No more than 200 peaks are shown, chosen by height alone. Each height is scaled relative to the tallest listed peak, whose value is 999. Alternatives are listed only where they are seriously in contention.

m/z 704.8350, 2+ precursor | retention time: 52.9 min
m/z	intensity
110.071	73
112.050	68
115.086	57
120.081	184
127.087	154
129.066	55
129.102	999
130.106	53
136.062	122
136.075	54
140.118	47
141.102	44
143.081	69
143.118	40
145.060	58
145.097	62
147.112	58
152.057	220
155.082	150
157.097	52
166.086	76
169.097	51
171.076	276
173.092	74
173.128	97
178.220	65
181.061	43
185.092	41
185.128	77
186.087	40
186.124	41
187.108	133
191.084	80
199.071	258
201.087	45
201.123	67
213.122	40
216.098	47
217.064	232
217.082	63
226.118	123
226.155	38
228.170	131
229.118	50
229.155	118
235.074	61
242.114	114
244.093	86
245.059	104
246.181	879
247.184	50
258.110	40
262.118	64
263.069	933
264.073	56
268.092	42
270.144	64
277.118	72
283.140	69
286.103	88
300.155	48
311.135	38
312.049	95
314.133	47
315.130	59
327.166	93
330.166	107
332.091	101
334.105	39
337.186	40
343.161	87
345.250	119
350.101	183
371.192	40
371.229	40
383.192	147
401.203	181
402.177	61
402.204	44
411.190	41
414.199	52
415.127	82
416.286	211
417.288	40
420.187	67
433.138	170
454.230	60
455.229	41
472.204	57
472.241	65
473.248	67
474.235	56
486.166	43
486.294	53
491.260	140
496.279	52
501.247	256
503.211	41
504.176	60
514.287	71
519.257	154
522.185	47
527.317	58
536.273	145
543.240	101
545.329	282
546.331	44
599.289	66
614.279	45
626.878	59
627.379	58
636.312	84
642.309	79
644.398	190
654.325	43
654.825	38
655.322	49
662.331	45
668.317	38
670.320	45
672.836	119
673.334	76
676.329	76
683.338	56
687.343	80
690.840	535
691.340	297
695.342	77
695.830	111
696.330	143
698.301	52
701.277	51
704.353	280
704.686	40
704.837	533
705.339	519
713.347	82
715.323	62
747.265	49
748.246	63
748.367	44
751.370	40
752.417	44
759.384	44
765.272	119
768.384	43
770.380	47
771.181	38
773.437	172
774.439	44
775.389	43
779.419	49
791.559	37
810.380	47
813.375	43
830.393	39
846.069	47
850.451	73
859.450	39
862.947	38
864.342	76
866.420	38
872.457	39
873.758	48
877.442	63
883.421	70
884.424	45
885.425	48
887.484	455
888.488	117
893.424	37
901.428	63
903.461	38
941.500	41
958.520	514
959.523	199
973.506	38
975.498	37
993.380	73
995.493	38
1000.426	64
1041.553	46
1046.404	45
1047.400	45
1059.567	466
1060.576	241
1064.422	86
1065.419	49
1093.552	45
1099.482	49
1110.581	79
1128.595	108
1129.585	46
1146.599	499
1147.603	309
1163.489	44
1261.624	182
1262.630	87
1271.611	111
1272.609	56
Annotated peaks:
145.097 → internal TA-CO
155.082 → internal TA-H2O
173.092 → internal TA
186.087 → internal AN
199.071 → b(2)-CH4SO
201.087 → internal EA
201.123 → internal EV-CO
216.098 → internal NE-CO
228.170 → y(2)-H2O
229.118 → internal EV
229.155 → y(2)-NH3
235.074 → a(2)
244.093 → internal NE
245.059 → b(2)-H2O
246.181 → y(2)
247.184 → y(2) isotope
263.069 → b(2)
264.073 → b(2) isotope
286.103 → b(3)-CH4SO
300.155 → internal VEA
315.130 → internal ANE
332.091 → b(3)-H2O
343.161 → internal NEV
345.250 → y(3)
350.101 → b(3)
414.199 → internal ANEV
416.286 → y(4)
417.288 → y(4) isotope
433.138 → b(4)-H2O
472.204 → internal NEVE
504.176 → b(5)-H2O
522.185 → b(5)
527.317 → y(5)-H2O
545.329 → y(5)
546.331 → y(5) isotope
644.398 → y(6)
672.836 → prec-CH4SO²⁺
673.334 → prec-CH4SO²⁺ isotope
695.830 → prec-H2O²⁺
696.330 → prec-H2O²⁺ isotope
701.277 → b(7)-CH4SO
704.837 → prec²⁺
705.339 → prec²⁺ isotope
747.265 → b(7)-H2O
748.246 → b(7)-NH3
765.272 → b(7)
773.437 → y(7)
774.439 → y(7) isotope
864.342 → b(8)
887.484 → y(8)
888.488 → y(8) isotope
941.500 → y(9)-NH3
958.520 → y(9)
959.523 → y(9) isotope
993.380 → b(9)
1000.426 → b(10)-CH4SO
1041.553 → y(10)-H2O
1046.404 → b(10)-H2O
1047.400 → b(10)-NH3
1059.567 → y(10)
1060.576 → y(10) isotope
1064.422 → b(10)
1065.419 → b(10) isotope
1099.482 → b(11)-CH4SO
1128.595 → y(11)-H2O
1146.599 → y(11)
1147.603 → y(11) isotope
1163.489 → b(11)
1261.624 → y(12)
1262.630 → y(12) isotope
Best hit: M[+15.9949]DSTANEVEAVKV
Match confidence: 99%
Other contenders: none
PTMs: oxidation on M1; Elemental formula: C57H97N15O24S; Precursor error: +0.2 ppm; Explained intensity: 50%; Bond coverage: 11 of 12; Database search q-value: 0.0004; From protein: Protein disulfide-isomerase (P4HB, P07237); Location: 425-437; Measured neutral mass: 1407.655 Da; Residues whose order the peaks leave open: K12-V13

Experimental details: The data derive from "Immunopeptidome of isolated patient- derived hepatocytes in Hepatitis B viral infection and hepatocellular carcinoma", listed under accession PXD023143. The sample material stems from Homo sapiens. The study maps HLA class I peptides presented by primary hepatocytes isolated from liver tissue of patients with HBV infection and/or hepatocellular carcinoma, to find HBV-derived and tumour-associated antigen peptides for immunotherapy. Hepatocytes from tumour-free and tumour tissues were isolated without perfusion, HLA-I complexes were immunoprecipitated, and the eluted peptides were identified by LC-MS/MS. The sample: extract: HLA-I bound peptides (immunoprecipitation). Enzyme: none (no digestion step). Fragment spectra were generated by HCD and measured on Orbitrap Fusion Lumos.